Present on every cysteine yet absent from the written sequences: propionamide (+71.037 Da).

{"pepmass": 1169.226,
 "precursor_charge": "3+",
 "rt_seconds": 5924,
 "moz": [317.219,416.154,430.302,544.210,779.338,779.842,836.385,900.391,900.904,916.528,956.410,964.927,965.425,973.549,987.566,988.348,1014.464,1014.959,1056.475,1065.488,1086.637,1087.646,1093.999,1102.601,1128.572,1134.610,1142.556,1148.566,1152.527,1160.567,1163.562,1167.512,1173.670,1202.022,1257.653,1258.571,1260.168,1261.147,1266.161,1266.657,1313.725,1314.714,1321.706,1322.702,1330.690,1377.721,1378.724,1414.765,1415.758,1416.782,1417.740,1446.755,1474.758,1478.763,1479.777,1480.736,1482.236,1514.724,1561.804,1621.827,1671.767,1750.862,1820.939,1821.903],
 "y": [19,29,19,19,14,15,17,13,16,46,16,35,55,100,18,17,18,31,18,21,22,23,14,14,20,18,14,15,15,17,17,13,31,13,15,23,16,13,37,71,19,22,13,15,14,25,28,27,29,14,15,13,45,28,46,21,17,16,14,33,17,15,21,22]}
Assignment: YDHQAEEDLRNWIEEVTGM[Oxidation]SIGPNFQLGLK 90%
Monoisotopic mass: 3504.6620 Da
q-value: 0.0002
Protein's organism: Homo sapiens
Precursor neutral mass: 3504.656 Da
Order not shown by the fragments: Y1-H3, A5-D8, L9-W12, I13-E14, G18-M19, P23-Q26, G28-K30
Peak assignments:
* 317.219 = y3
* 430.302 = y4
* 916.528 = y8
* 973.549 = y9
* 1086.637 = y10
* 1173.670 = y11
* 1377.721 = y13
* 1478.763 = y14
* 416.154 = b3
* 544.210 = b4
* 988.348 = b8
* 779.338 = b12^2+
* 900.391 = b14^2+
* 964.927 = b15^2+
* 1014.464 = b16^2+
* 1313.725 = y13-CH4SO
* 1414.765 = y14-CH4SO
* 956.410 = b15-NH3^2+
* 1056.475 = b17-NH3^2+
* 1202.022 = b20-NH3^2+
* 1258.571 = b21-NH3^2+
* 1671.767 = b29-NH3^2+
* 1163.562 = precursor-NH3^3+
* 779.842 = b12^2+ 13C
* 965.425 = b15^2+ 13C
* 1014.959 = b16^2+ 13C
* 1087.646 = y10 13C
* 1378.724 = y13 13C
* 1415.758 = y14-CH4SO 13C
* 1479.777 = y14 13C

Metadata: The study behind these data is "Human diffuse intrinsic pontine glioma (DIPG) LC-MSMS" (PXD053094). Sample: Homo sapiens. Recorded for this sample: material: anti-Flag immunoprecipitate from whole-cell lysate; extract: Flag affinity pull-down, SDS-PAGE gel bands. For digestion, trypsin was used. Acquisition: HCD on Q Exactive HF.